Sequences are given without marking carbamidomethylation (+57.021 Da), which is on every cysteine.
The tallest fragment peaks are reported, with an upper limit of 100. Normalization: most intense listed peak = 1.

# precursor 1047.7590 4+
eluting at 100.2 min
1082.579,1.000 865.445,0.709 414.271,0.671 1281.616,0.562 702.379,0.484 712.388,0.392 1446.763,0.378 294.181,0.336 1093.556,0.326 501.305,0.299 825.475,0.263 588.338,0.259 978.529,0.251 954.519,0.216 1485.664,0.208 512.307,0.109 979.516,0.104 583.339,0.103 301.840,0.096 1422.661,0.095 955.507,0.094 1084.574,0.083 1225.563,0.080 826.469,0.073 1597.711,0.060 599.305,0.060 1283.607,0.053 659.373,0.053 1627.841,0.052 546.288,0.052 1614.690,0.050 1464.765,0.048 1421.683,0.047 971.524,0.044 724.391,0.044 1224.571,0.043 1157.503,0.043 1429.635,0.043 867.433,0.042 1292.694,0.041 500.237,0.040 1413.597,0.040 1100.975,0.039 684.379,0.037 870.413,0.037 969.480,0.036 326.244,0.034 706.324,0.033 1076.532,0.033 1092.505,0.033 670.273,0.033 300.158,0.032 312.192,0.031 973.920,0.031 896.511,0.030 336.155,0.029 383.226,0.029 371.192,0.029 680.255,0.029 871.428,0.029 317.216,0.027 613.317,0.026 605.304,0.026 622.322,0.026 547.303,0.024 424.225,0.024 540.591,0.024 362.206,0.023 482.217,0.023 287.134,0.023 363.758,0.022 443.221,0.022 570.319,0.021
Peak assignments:
317.216  y(3) +VAK
414.271  y(4) +P
501.305  y(5) +S
588.338  y(6) +S
702.379  y(7) +N
865.445  y(8) +Y
978.529  y(9) +L
1093.556  y(10) +D
1281.616  y(12) +GM
1485.664  y(14) +GM[Oxidation]
326.244  b(3) +VLL
512.307  b(5) +GE
583.339  b(6) +A
712.388  b(7) +E
825.475  b(8) +I
954.519  b(9) +E
1082.579  b(10) +Q
1292.694  b(12) +PI
1627.841  b(15) +TAY
570.319  y(6)-H2O
684.379  y(7)-H2O
424.225  y(8)-H2O^2+
1076.532  y(10)-NH3
706.324  y(13)-NH3^2+
1421.683  y(14)-CH4SO
1446.763  b(14)-H2O
287.134  int(TGQ)
294.181  int(PIT-H2O)
300.158  int(LGE)
312.192  int(PIT)
336.155  int(TAY)
362.206  int(IFT)
371.192  int(IEQ)
500.237  int(EIEQ)
659.373  int(PITAYI)
Top hit: VLLGEAEIEQPITAYIFTGQGSQEQGM[Oxidation]GMDLYNSSPVAK, very strong
Modified residues: oxidation on M27 | Chemical formula: C183H287N45O63S2 | Mass error: -0.2 ppm | Backbone bonds with an ion: 19 of 38 | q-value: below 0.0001 | Stretches of unproven order: V1-L3, G4-E5, P11-I12, T13-Y15, I16-Q25, G26-M27, G28-M29, V37-K39

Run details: Species: Sordaria macrospora. Recorded for this sample: strain: R19027 (wild type); genotype: wild type; genome: PRJNA391581; material: mycelium; time: 7 days; medium: BMM liquid medium; method: trypsin digestion, pH 8. Digested with trypsin.